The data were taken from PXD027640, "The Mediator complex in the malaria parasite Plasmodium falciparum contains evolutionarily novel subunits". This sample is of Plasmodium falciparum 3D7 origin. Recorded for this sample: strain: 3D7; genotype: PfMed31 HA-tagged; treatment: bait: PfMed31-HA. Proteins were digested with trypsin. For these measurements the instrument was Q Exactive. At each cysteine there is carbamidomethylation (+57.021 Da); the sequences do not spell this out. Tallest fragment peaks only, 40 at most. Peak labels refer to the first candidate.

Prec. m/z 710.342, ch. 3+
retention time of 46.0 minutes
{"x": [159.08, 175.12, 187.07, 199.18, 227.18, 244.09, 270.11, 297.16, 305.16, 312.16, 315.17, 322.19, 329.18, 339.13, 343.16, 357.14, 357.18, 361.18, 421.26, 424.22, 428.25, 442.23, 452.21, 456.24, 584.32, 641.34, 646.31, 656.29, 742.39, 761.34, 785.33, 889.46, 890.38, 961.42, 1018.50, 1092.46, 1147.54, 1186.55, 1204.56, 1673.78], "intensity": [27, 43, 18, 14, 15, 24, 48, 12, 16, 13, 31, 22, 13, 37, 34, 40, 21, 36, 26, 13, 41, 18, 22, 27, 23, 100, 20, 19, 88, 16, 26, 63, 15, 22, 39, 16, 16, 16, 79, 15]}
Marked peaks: y1 +R (175.12) | y2 +F (322.19) | y3 +V (421.26) | y4 +Y (584.32) | y5 +G (641.34) | y6 +T (742.39) | y7 +F (889.46) | y8 +E (1018.50) | y9 +E (1147.54) | y10 +G (1204.56) | y15 (1673.78) | b4 (357.18) | b5 +V (456.24) | y2-NH3 (305.16) | y10-H2O (1186.55) | a4 (329.18) | a5 (428.25) | internal TG (159.08) | internal N(deam)A (187.07) | internal GN(deam)A (244.09) | internal PGD (270.11) | internal GN(deam)AV (343.16) | internal PGDS (357.14)
Candidate sequences:
- IGN(deam)AVPGDSIGEEFTGYVFR (good)
PTMs: deamidation on N3; Chemical formula: C96H141N23O32; Calculated mass: 2128.0113 Da; Matched intensity: 71%; Cleavages seen: 12 of 19; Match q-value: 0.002; Protein: 40S ribosomal protein S6 (PF3D7_1342000, Q8IDR9); Location: 32-51; Order taken from the database: I1-A4, P6-I10